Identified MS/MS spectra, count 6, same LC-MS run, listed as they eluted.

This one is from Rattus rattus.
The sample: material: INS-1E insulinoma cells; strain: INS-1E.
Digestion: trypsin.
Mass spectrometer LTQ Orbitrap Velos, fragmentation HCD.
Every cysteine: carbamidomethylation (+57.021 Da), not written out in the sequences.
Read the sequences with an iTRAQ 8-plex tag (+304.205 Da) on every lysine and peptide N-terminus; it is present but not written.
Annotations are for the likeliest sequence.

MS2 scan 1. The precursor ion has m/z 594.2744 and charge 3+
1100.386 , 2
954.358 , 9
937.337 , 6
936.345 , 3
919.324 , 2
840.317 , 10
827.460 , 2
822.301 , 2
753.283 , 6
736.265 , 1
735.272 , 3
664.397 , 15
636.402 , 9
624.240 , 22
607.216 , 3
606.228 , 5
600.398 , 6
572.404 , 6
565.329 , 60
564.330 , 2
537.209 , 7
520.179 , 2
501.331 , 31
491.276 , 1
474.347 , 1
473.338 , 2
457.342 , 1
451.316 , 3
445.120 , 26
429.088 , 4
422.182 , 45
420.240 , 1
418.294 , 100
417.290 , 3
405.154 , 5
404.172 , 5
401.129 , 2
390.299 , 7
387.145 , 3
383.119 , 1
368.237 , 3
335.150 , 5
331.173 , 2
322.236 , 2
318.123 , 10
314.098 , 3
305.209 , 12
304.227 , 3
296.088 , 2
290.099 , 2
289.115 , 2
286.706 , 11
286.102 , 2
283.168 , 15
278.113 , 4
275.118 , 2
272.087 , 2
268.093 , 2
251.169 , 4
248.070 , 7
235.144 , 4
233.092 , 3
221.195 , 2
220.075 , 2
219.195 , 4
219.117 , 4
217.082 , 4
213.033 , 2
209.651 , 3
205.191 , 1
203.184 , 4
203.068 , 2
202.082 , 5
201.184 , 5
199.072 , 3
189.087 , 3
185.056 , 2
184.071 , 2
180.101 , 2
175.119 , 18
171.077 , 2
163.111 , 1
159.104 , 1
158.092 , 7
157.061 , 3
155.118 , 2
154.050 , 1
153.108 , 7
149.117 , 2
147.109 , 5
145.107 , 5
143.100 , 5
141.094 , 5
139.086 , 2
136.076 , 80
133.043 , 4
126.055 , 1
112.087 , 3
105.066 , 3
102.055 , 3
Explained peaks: 102.055 E immonium, 112.087 R-NH3 immonium, 133.043 C(cam) immonium, 136.076 Y immonium, 158.092 y1-NH3, 175.119 y1, 184.071 internal-NS-H2O, 185.056 internal-SD-H2O, 189.087 internal-SE-CO, 199.072 internal-SE-H2O, 202.082 internal-NS, 203.068 internal-SD, 217.082 internal-SE, 220.075 internal-SC-CO, 248.070 internal-SC, 272.087 internal-SDS-H2O, 278.113 internal-YN, 290.099 internal-SDS, 305.209 tag ion, 318.123 y2-NH3, 335.150 y2, 390.299 a1, 404.172 y3-H2O, 405.154 y3-NH3, 418.294 b1, 422.182 y3, 501.331 b2-CH4SO, 520.179 y4-NH3, 537.209 y4, 565.329 b2, 600.398 b3-CH4SO, 606.228 y5-H2O, 607.216 y5-NH3, 624.240 y5, 636.402 a3, 664.397 b3, 735.272 y6-H2O, 736.265 y6-H2O iso1, 753.283 y6, 822.301 y7-H2O, 827.460 b4, 840.317 y7, 936.345 y8-H2O, 937.337 y8-NH3, 954.358 y8, 1100.386 y9-NH3
Likeliest peptide: LM[+15.9949]VYNSESDSCR, probability 99%
Modified residues: oxidation on M2; Chemical formula: C65[13C]7H117N20[15N]O27S2; Precursor error: -3.4 ppm

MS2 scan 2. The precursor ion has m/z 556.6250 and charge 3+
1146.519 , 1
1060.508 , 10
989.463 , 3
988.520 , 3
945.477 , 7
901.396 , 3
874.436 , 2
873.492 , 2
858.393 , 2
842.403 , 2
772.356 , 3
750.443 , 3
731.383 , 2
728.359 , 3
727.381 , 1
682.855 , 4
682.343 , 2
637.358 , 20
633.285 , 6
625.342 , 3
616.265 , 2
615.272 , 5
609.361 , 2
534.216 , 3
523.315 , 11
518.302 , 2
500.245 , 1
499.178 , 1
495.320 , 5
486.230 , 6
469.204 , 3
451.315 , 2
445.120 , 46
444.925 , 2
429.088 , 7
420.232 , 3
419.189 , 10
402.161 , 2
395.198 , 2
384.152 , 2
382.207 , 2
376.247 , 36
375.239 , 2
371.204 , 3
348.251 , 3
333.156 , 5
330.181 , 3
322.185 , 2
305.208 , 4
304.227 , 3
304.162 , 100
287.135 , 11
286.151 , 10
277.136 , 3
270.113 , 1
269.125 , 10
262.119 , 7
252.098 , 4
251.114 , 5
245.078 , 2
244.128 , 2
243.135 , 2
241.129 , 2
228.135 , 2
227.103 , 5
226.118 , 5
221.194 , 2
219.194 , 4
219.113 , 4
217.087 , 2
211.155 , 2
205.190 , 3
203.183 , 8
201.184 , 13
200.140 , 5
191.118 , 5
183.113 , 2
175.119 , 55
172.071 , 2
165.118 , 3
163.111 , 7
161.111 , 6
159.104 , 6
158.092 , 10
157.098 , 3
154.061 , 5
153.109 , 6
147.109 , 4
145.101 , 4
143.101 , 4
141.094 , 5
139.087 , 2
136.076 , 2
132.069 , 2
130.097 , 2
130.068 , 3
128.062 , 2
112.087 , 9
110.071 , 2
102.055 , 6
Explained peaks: 102.055 E immonium, 112.087 R-NH3 immonium, 158.092 y1-NH3, 175.119 y1, 200.140 internal-NI-CO, 228.135 internal-NI, 243.135 internal-IE, 245.078 internal-DE, 262.119 internal-FN, 286.151 y2-H2O, 287.135 y2-NH3, 304.162 y2, 305.208 tag ion, 348.251 a1, 371.204 internal-RVD, 376.247 b1, 395.198 y6++, 402.161 y3-NH3, 419.189 y3, 486.230 internal-RVDD, 495.320 a2, 500.245 internal-ERVD, 518.302 b6++, 523.315 b2, 534.216 y4, 609.361 a3, 615.272 y5-H2O, 616.265 y5-NH3, 625.342 b8++, 633.285 y5, 637.358 b3, 682.855 b9++, 750.443 b4, 772.356 y6-NH3, 901.396 y7-NH3
Likeliest peptide: AFNIERVDDER, probability 99%
Modified residues: only the fixed ones; Chemical formula: C64[13C]7H114N21[15N]O24; Precursor error: -3.0 ppm

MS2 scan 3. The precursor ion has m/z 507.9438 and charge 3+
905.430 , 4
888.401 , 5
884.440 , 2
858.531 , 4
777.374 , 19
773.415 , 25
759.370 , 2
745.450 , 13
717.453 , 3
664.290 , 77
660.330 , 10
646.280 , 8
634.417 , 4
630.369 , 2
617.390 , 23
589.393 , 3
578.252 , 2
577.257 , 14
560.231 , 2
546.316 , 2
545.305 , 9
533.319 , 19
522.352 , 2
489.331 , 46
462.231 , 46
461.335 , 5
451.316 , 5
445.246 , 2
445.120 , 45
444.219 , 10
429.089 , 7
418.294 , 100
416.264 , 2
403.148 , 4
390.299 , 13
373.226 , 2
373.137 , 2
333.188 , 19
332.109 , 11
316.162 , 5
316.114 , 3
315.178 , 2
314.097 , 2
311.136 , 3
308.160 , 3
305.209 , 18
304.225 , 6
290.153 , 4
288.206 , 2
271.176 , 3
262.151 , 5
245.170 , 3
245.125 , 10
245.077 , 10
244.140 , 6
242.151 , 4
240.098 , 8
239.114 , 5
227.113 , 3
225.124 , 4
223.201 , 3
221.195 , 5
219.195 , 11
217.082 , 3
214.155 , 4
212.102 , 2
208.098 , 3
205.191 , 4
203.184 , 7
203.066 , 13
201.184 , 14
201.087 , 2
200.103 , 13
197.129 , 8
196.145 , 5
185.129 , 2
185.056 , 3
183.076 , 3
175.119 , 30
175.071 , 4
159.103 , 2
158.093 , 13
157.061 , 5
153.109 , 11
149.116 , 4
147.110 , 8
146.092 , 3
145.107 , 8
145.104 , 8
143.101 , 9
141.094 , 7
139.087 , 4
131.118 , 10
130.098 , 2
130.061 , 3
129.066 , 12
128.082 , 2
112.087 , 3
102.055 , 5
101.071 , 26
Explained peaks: 101.071 Q immonium, 102.055 E immonium, 112.087 R-NH3 immonium, 158.093 y1-NH3, 175.071 internal-SD-CO, 175.119 y1, 183.076 internal-EA-H2O, 185.056 internal-SD-H2O, 200.103 internal-AQ, 201.087 internal-EA, 203.066 internal-SD, 214.155 internal-QI-CO, 217.082 internal-DE-CO, 242.151 internal-QI, 244.140 y2-H2O, 245.077 internal-DE, 245.125 y2-NH3, 262.151 y2, 305.209 tag ion, 314.097 internal-SDE-H2O, 315.178 y3-H2O, 316.114 internal-DEA, 316.162 y3-NH3, 332.109 internal-SDE, 333.188 y3, 390.299 a1, 403.148 internal-SDEA, 418.294 b1, 444.219 y4-H2O, 461.335 a2, 462.231 y4, 489.331 b2, 560.231 y5-NH3, 577.257 y5, 578.252 y5 iso1, 589.393 a3, 617.390 b3, 646.280 y6-H2O, 664.290 y6, 717.453 a4, 745.450 b4, 759.370 y7-H2O, 777.374 y7, 858.531 b5, 888.401 y8-NH3, 905.430 y8
Likeliest peptide: LAQQISDEASR, probability 99%
Modified residues: only the fixed ones; Chemical formula: C56[13C]7H108N19[15N]O23; Precursor error: -0.4 ppm

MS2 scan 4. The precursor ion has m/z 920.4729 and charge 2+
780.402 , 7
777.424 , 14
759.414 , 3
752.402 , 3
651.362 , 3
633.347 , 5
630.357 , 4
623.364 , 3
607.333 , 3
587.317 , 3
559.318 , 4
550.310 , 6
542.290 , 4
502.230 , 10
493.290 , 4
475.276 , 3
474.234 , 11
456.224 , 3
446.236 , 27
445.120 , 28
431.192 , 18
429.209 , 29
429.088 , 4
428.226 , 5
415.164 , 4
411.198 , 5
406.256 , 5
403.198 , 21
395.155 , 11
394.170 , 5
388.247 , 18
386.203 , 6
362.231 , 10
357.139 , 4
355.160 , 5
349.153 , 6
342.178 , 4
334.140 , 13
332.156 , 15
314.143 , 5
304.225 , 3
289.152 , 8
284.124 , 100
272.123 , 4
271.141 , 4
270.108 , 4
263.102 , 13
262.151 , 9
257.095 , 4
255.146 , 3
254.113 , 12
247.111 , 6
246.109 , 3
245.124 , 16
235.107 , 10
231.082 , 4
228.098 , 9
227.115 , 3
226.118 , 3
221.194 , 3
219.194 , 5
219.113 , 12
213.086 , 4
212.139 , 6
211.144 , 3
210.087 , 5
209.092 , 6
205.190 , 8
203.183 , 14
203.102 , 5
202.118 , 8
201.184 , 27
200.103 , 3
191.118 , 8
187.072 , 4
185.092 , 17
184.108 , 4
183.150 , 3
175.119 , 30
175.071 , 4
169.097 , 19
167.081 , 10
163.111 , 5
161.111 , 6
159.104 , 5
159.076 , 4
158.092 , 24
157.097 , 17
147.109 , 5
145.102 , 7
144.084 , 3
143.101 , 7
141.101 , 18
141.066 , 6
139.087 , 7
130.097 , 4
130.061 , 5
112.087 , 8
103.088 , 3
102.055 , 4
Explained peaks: 102.055 E immonium, 112.087 R-NH3 immonium, 158.092 y1-NH3, 175.119 y1, 228.098 internal-SGT-H2O, 245.124 y2-NH3, 246.109 internal-SGT, 254.113 internal-PSS-H2O, 262.151 y2, 272.123 internal-PSS, 284.124 internal-PAD, 332.156 y3-NH3, 334.140 internal-ADF, 406.256 b1, 428.226 y4-H2O, 429.209 y4-NH3, 431.192 internal-PADF, 446.236 y4, 475.276 b2-H2O, 493.290 b2, 502.230 internal-PADFA, 542.290 y5-NH3, 550.310 b3, 559.318 y5, 623.364 a4, 630.357 y6, 633.347 b4-H2O, 651.362 b4, 752.402 a5, 759.414 y7-H2O, 777.424 y7, 780.402 b5
Likeliest peptide: TSGTEPADFALPSSR, probability 99%
Modified residues: only the fixed ones; Chemical formula: C72[13C]7H126N21[15N]O28; Precursor error: -0.3 ppm

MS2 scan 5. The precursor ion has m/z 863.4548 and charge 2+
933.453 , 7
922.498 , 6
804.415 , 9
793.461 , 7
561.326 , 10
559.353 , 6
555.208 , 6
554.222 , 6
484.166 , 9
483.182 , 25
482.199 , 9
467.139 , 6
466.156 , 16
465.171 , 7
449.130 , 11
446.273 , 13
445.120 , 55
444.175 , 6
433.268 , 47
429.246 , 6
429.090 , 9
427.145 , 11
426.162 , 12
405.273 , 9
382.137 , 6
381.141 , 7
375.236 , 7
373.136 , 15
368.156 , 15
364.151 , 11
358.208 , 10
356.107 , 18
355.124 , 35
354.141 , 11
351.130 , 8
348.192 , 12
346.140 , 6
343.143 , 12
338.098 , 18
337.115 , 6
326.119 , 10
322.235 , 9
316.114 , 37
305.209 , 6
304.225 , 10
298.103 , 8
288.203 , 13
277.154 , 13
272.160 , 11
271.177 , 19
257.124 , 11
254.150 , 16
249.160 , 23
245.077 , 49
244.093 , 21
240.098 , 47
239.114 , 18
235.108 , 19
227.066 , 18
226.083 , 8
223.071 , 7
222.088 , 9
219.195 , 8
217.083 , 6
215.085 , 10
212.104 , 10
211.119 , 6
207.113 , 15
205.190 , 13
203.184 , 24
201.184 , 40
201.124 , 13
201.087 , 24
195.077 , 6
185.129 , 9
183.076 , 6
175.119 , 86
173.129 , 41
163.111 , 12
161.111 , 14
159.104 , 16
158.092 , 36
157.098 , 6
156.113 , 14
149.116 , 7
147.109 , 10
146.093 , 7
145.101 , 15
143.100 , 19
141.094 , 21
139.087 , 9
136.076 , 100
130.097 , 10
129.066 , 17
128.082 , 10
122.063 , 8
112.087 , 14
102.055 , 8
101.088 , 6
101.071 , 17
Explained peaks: 101.071 Q immonium, 102.055 E immonium, 112.087 R-NH3 immonium, 136.076 Y immonium, 158.092 y1-NH3, 175.119 y1, 254.150 internal-LAS-H2O, 271.177 y2-NH3, 272.160 internal-LAS, 288.203 y2, 298.103 internal-DEA-H2O, 305.209 tag ion, 316.114 internal-DEA, 346.140 internal-EAY-H2O, 348.192 internal-AYL, 355.124 internal-QDE-H2O, 358.208 y3-NH3, 364.151 internal-EAY, 373.136 internal-QDE, 375.236 y3, 405.273 a1, 429.246 y4-NH3, 433.268 b1, 444.175 internal-QDEA, 446.273 y4, 559.353 y5, 561.326 b2, 793.461 y7, 804.415 b4, 922.498 y8, 933.453 b5
Likeliest peptide: QQQDEAYLASLR, probability 99%
Modified residues: only the fixed ones; Chemical formula: C67[13C]7H120N21[15N]O25; Precursor error: -2.9 ppm

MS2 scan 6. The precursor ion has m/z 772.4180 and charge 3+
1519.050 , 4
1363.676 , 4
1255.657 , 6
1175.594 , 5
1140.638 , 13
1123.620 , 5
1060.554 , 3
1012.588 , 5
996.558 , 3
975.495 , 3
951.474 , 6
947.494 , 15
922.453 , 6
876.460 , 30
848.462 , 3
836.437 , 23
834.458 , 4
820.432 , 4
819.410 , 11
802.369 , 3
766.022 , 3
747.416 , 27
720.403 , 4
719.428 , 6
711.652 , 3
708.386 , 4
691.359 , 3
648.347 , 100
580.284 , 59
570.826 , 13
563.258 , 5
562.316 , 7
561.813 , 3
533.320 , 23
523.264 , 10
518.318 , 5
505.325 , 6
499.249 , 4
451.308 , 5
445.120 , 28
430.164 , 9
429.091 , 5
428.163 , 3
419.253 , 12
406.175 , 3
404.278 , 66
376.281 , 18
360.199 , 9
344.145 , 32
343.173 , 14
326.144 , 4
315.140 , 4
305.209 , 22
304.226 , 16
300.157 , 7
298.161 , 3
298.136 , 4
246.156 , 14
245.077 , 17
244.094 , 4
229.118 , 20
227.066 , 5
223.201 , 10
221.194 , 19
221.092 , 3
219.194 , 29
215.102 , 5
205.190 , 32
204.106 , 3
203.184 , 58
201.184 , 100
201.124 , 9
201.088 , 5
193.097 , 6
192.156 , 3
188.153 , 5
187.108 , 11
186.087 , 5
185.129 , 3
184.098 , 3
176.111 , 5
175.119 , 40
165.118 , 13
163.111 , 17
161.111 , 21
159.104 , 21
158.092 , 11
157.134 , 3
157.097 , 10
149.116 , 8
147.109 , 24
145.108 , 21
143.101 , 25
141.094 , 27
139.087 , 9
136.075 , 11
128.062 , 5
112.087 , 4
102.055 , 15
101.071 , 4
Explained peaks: 101.071 Q immonium, 102.055 E immonium, 112.087 R-NH3 immonium, 136.075 Y immonium, 158.092 y1-NH3, 175.119 y1, 246.156 y2, 300.157 internal-VEA, 305.209 tag ion, 343.173 y3-NH3, 344.145 internal-EDV, 360.199 y3, 376.281 a1, 404.278 b1, 406.175 internal-GYNA, 505.325 a2, 523.264 y4, 533.320 b2, 562.316 y7-NH3++, 563.258 y5-NH3, 570.826 y7++, 580.284 y5, 648.347 b3, 719.428 a4, 720.403 y10++, 747.416 b4, 834.458 y12++, 848.462 a5, 876.460 b5, 947.494 b6, 1012.588 y6, 1123.620 y7-NH3, 1140.638 y7, 1175.594 b8, 1255.657 y8
Likeliest peptide: VEDVEALDQKGYNAR, probability 99%
Modified residues: only the fixed ones; Chemical formula: C86[13C]14H163N27[15N]2O33; Precursor error: -2.4 ppm